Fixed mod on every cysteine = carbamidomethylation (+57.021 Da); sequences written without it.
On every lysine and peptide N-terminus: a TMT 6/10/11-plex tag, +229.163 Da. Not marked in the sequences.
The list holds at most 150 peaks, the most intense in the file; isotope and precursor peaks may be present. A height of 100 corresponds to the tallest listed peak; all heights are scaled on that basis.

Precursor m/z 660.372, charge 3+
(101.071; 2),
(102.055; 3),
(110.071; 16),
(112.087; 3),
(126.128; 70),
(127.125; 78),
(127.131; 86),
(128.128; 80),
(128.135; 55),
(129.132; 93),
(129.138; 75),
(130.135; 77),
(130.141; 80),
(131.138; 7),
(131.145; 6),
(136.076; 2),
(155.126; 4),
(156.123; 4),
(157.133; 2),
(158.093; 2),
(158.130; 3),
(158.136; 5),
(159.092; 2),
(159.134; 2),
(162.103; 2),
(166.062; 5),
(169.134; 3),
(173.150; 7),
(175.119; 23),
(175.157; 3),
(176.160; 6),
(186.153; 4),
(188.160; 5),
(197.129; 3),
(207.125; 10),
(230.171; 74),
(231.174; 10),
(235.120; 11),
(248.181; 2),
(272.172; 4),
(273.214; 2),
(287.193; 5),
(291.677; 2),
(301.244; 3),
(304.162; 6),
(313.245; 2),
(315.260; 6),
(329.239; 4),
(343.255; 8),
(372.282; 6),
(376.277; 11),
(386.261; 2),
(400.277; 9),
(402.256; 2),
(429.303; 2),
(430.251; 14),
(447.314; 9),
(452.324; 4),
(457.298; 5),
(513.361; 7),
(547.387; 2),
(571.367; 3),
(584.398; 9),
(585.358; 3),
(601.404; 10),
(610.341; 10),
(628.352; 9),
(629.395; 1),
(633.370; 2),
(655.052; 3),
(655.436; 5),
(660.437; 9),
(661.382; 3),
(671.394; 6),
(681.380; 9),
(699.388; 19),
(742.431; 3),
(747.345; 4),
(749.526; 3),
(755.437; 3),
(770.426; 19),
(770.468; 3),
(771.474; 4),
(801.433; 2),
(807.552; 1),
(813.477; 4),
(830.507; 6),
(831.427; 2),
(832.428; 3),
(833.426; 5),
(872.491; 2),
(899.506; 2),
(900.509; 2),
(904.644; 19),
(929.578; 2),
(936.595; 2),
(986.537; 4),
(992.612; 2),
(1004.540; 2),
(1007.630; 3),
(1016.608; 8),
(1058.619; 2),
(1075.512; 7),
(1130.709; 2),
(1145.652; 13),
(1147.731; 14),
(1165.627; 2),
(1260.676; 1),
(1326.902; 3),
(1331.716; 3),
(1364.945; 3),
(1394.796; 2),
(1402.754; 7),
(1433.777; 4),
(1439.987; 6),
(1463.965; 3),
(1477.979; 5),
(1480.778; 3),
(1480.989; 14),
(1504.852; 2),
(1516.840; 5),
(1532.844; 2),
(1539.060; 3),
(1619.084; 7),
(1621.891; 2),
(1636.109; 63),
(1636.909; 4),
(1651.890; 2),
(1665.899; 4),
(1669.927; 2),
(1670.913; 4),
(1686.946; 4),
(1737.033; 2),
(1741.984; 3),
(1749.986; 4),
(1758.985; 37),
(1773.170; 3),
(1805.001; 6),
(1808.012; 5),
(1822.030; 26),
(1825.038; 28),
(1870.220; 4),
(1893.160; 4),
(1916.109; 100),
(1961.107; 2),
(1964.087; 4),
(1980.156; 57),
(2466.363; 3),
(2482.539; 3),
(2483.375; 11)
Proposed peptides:
1. GILAADESVGSM(ox)AKR, probability 90%
Chemical formula: C78[13C]8H149N21[15N]2O27S | Calculated monoisotopic mass: 1978.0923 Da | Matched intensity: 53% | Order not fixed by the main ion series: V9-K14
Marked peaks: 102.055 (Imm-E), 112.087 (Imm-R-NH3), 126.128 (reporter), 127.125 (reporter), 127.131 (reporter), 128.128 (reporter), 128.135 (reporter), 129.132 (reporter), 129.138 (reporter), 130.135 (reporter), 130.141 (reporter), 131.138 (reporter), 131.145 (reporter), 158.093 (y1-NH3), 175.119 (y1), 230.171 (tag ion), 231.174 (tag ion isotope), 287.193 (b1), 372.282 (a2), 400.277 (b2), 513.361 (b3), 584.398 (b4), 655.436 (b5), 770.468 (b6), 830.507 (y6-CH4SO), 899.506 (b7), 900.509 (b7 isotope), 929.578 (y7-CH4SO), 986.537 (b8), 1016.608 (y8-CH4SO), 1145.652 (y9-CH4SO), 1260.676 (y10-CH4SO), 1331.716 (y11-CH4SO), 1402.754 (y12-CH4SO), 1805.001 (b14)

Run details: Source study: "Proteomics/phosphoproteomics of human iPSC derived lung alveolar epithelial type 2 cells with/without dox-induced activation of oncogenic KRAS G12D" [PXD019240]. Material from Homo sapiens was analysed. The digesting enzyme was trypsin. These spectra were measured on Q Exactive HF-X. Fragment peaks have been charge-reduced to 1+ wherever their charge could be determined.